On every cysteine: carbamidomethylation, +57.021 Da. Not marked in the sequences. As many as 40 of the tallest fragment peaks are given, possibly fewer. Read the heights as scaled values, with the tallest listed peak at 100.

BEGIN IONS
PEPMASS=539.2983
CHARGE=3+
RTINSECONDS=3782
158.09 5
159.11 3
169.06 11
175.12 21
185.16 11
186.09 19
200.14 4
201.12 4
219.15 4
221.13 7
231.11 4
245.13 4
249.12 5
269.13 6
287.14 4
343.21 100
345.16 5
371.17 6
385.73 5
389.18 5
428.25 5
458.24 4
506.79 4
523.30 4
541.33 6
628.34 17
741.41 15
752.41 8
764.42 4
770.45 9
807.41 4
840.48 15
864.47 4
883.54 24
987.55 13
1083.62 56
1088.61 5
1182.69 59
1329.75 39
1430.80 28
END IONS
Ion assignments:
| m/z | ion |
|---|---|
| 175.12 | y1 +R |
| 343.21 | y3 +PA |
| 458.24 | y4 +D |
| 628.34 | y6 +GL |
| 770.45 | y7 +K[Methyl] |
| 385.73 | y7^2 |
| 883.54 | y8 +L |
| 506.79 | y9^2 +E |
| 1083.62 | y10 +A |
| 1182.69 | y11 +V |
| 1329.75 | y12 +F |
| 1430.80 | y13 +T |
| 186.09 | b2 +AN |
| 287.14 | b3 +T |
| 169.06 | b2-NH3 |
| 269.13 | b3-H2O |
| 158.09 | a2 |
| 200.14 | int(K[Methyl]G) |
| 221.13 | int(TF-CO) |
| 231.11 | int(TF-H2O) |
| 249.12 | int(TF) |
| 428.25 | int(K[Methyl]GLD) |
Matches:
1. ANTFVAELK[Methyl]GLDPAR (fairly confident)
Modifications: methylation on K9; Theoretical neutral mass: 1614.8730 Da; Error: +0.1 ppm; Intensity explained: 78%; From protein: Malate dehydrogenase, mitochondrial (MDH2, P40926); Location: 177-191; Protein's organism: Homo sapiens; Neutral mass: 1614.873 Da

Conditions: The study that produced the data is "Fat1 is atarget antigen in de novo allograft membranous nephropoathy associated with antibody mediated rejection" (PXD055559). Sample source (organism): Homo sapiens. Sample details: material: kidney allograft glomeruli (laser-microdissected, FFPE). Enzymatic digestion was performed using trypsin. Acquisition was done on Q Exactive.